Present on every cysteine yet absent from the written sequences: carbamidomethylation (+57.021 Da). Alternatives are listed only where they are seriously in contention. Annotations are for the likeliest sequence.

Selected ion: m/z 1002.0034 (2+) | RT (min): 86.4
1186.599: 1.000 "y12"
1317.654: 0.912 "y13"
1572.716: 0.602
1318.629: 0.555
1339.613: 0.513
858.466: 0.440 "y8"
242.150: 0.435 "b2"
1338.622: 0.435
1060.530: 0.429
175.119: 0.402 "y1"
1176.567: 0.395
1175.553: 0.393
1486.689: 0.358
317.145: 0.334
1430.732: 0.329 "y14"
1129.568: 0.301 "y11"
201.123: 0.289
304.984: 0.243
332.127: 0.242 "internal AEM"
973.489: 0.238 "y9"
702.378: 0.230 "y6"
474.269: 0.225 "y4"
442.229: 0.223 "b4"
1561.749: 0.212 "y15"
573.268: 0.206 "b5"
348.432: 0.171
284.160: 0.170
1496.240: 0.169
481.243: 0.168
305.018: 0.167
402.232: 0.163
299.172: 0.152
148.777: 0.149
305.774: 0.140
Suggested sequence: LQAEMIMGGVDGVVEEGLR
Reliability: confident, 99%
Also possible: n/a
Formula: C84H143N23O29S2 | Precursor mass error: +2.9 ppm | Explained intensity: 47% | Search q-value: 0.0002

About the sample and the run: enzyme=trypsin. Instrument used: Q Exactive HF-X. Fragmentation used: HCD.